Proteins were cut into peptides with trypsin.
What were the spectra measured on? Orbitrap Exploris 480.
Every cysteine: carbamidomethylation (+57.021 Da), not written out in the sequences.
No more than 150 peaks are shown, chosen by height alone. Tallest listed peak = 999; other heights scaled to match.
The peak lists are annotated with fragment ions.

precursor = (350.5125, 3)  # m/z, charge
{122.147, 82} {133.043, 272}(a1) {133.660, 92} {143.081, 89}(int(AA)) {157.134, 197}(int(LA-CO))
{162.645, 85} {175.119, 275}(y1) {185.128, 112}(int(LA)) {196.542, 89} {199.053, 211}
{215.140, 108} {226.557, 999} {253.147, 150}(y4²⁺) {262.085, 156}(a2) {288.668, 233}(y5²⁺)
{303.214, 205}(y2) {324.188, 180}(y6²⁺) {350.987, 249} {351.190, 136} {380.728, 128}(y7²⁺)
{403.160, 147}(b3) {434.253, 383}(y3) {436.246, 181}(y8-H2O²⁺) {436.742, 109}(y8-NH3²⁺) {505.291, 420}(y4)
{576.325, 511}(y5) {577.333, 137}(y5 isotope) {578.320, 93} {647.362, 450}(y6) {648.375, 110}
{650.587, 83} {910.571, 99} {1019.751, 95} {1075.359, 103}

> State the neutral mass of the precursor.
Neutral mass: 1048.516 Da; formula: (m/z − 1.00728) × 3.

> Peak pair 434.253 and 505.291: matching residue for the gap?
The spacing of 71.038 matches alanine (A), whose residue mass is 71.037.

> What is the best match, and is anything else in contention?
CELAAAMKR
How sure: secure, 99%

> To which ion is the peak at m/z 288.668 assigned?
m/z 288.668 is due to y5²⁺, that is, the last 5 residues (AAMKR), charge 2+.